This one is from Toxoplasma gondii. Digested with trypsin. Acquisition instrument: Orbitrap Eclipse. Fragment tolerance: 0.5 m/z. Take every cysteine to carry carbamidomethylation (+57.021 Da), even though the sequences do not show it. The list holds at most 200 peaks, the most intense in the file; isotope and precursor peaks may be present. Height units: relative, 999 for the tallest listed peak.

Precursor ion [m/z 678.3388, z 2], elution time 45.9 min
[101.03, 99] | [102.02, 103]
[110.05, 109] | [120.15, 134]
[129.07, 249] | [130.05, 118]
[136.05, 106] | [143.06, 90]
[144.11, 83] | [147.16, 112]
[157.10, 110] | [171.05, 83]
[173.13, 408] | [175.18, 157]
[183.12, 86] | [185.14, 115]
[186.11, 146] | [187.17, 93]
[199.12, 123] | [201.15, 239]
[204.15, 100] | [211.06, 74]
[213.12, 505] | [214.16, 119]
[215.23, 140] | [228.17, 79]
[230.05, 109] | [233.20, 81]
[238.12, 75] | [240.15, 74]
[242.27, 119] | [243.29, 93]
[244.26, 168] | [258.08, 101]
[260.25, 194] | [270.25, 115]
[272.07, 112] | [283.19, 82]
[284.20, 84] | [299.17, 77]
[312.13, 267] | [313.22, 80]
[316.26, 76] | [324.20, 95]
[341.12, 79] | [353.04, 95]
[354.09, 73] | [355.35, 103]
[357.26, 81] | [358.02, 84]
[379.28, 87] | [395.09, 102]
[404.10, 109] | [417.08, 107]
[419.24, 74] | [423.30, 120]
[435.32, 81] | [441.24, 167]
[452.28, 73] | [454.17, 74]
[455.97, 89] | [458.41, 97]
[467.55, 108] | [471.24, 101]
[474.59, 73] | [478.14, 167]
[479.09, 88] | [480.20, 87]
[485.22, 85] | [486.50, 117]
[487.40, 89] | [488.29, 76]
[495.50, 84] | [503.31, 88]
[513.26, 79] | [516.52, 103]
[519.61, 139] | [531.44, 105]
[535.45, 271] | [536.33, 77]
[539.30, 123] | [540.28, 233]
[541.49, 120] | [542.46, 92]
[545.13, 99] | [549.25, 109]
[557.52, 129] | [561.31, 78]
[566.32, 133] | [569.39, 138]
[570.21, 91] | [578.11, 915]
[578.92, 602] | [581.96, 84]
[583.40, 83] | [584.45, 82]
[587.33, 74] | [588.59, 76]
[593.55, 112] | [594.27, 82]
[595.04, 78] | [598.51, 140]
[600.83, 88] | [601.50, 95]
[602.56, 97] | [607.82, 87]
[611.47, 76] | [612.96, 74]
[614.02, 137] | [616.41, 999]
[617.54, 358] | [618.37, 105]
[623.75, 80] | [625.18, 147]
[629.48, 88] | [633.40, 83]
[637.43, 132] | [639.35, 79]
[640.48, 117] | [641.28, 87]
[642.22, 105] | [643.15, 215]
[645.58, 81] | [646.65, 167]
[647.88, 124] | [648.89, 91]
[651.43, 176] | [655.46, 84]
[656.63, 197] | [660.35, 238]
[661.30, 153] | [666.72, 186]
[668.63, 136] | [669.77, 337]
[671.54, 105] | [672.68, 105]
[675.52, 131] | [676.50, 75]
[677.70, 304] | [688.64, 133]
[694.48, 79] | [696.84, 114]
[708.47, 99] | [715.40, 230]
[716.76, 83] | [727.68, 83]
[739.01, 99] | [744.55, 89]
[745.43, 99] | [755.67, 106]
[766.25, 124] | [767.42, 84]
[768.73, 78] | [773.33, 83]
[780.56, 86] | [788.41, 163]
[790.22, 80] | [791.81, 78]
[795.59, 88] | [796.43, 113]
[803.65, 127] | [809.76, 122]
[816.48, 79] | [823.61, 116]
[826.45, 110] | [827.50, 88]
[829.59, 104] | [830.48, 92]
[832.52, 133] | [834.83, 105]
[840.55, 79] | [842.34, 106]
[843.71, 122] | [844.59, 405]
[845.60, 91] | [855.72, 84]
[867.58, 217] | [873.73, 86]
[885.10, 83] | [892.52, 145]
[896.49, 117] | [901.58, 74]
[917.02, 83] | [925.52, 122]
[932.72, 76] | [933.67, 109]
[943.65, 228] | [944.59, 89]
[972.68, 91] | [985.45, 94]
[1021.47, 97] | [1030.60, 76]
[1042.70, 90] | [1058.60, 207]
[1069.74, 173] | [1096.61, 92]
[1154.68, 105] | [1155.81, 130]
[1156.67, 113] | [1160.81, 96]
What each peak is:
147.16 y1
260.25 y2
616.41 y6
715.40 y7
844.59 y8
943.65 y9
1058.60 y10
201.15 b2
1096.61 b11
242.27 y2-H2O
183.12 b2-H2O
173.13 a2
270.25 a3
669.77 prec-H2O++
617.54 y6 isotope
845.60 y8 isotope
944.59 y9 isotope
Possible identities:
1. AEPDVQ[+0.9840]VPSGDIK: firm
Elemental formula: C58H94N14O23
Monoisotopic mass: 1354.6616 Da
Explained intensity: 17%
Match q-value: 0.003
Protein match: Cytochrome c, putative (TGME49_219750, A0A125YIF5)
Taxon: Toxoplasma gondii
Measured neutral mass: 1354.663 Da
Order not fixed by the main ion series: A1-E2, P8-D11